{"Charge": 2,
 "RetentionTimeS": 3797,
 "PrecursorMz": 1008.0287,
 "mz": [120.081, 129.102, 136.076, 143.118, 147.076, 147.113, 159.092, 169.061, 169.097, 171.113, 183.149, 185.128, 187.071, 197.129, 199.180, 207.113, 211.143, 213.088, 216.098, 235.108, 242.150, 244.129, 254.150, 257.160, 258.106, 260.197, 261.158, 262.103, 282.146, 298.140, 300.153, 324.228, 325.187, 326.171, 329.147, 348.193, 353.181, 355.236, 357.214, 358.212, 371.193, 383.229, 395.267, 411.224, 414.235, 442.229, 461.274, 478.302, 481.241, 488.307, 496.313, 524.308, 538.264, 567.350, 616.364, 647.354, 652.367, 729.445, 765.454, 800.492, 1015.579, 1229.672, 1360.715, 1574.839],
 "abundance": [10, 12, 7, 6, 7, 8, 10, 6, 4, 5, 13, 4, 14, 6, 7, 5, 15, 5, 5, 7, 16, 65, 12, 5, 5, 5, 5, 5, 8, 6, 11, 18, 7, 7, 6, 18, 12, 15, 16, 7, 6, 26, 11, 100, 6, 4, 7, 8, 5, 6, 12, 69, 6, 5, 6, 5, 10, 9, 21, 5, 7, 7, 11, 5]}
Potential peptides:
1. EGIAAGGVMDVNTALQEVLK	99%
Modifications: none
Precursor error: +1.2 ppm
Explained intensity: 20%
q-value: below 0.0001
Species: Mus musculus
Neutral mass: 2014.043 Da
Order taken from the database: E1-G2, G6-V8, D10-V11, N12-T13, E17-V18
Interpreted peaks: y1+ at 147.11, y2+ at 260.20, y4+ at 488.31, y5+ at 616.36, y6+ at 729.45, y7+ at 800.49, y9+ at 1015.58, y11+ at 1229.67, y12+ at 1360.72, b2+ at 187.07, b3+ at 300.15, b4+ at 371.19, b5+ at 442.23, y1-H2O+ at 129.10, b2-H2O+ at 169.06, b3-H2O+ at 282.15, b4-H2O+ at 353.18, b6-H2O+ at 481.24, b7-H2O+ at 538.26, a5+ at 414.24

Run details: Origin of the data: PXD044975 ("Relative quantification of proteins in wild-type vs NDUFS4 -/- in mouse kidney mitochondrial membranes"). The origin of the sample is Mus musculus. Proteins were subjected to digestion with trypsin. Precursors were fragmented using HCD; instrument: Q Exactive HF.